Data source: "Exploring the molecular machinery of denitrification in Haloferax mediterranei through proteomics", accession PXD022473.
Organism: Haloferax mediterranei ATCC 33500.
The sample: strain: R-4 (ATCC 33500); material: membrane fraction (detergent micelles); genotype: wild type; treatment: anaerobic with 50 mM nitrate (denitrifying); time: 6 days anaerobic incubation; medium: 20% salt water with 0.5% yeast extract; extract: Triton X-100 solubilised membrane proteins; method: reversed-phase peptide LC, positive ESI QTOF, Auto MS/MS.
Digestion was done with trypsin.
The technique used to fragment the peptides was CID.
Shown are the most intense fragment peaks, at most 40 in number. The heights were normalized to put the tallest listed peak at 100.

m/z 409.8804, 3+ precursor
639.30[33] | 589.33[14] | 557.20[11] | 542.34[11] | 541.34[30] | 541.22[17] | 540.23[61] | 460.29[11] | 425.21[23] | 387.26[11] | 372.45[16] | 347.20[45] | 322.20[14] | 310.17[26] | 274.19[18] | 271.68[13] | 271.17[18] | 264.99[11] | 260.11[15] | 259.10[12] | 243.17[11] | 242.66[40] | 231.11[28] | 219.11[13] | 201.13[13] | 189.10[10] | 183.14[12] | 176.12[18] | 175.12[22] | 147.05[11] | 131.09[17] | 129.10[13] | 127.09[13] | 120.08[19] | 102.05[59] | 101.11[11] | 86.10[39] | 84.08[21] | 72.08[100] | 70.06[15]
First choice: KAFLEVDDYK [secure]
Modified residues: none
Calculated monoisotopic mass: 1226.6183 Da
Matched intensity: 53%
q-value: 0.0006
Organism: Haloferax mediterranei
Precursor neutral mass: 1226.619 Da
Peaks accounted for:
639.30[33] "y5+" | 589.33[14] "b5+" | 557.20[11] "none" | 542.34[11] "none" | 541.34[30] "none" | 541.22[17] "none" | 540.23[61] "y4+" | 460.29[11] "b4+" | 425.21[23] "y3+" | 387.26[11] "none" | 372.45[16] "none" | 347.20[45] "b3+" | 322.20[14] "none" | 310.17[26] "y2+" | 274.19[18] "none" | 271.68[13] "none" | 271.17[18] "none" | 264.99[11] "none" | 260.11[15] "none" | 259.10[12] "none" | 243.17[11] "none" | 242.66[40] "none" | 231.11[28] "none" | 219.11[13] "internal AF" | 201.13[13] "none" | 189.10[10] "none" | 183.14[12] "none" | 176.12[18] "none" | 175.12[22] "none" | 147.05[11] "none" | 131.09[17] "none" | 129.10[13] "y1-H2O+" | 127.09[13] "none" | 120.08[19] "imm. F" | 102.05[59] "imm. E" | 101.11[11] "none" | 86.10[39] "imm. L/I" | 84.08[21] "imm. K-NH3" | 72.08[100] "imm. V" | 70.06[15] "none"